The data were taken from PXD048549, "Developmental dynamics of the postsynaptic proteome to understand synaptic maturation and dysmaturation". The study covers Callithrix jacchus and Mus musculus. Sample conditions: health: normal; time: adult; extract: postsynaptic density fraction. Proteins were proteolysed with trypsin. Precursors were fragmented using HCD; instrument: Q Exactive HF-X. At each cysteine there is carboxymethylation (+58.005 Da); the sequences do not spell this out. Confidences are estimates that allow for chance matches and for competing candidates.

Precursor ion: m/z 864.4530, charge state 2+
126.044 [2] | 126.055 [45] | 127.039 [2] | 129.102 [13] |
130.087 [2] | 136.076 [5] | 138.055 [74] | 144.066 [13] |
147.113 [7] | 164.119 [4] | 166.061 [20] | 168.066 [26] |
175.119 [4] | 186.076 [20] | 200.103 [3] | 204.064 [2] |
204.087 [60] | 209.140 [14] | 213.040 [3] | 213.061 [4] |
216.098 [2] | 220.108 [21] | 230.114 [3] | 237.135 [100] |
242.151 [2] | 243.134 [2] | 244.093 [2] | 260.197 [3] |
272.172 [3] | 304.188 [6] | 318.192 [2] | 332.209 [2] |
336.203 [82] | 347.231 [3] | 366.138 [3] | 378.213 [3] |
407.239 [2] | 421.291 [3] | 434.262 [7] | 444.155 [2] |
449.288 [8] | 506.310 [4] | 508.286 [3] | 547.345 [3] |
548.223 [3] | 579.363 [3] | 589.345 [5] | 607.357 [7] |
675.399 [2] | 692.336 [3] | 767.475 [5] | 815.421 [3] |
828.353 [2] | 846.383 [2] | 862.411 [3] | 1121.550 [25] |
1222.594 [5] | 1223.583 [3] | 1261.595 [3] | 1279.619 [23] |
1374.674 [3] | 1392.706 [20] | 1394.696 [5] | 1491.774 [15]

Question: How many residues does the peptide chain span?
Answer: It has 16 residues.

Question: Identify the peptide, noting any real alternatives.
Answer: VHVIGTPCSTQISSLK 0.99

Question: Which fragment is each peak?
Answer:
- y_1-H2O, 129.102
- y_1-NH3, 130.087
- y_1, 147.113
- a_2, 209.140
- int. TQ, 230.114
- b_2, 237.135
- int. QI, 242.151
- y_2, 260.197
- b_3-H2O, 318.192
- b_3, 336.203
- y_3, 347.231
- int. HVIG, 407.239
- a_4, 421.291
- y_4, 434.262
- b_4, 449.288
- b_5, 506.310
- y_5, 547.345
- a_6, 579.363
- b_6-H2O, 589.345
- b_6, 607.357
- y_6, 675.399
- y_10, 1121.550
- y_11, 1222.594
- y_12, 1279.619
- y_13, 1392.706
- y_14, 1491.774

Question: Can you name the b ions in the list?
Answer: b2, b3, b4, b5 and b6.

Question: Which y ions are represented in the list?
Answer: y1, y2, y3, y4, y5, y6, y10, y11, y12, y13 and y14.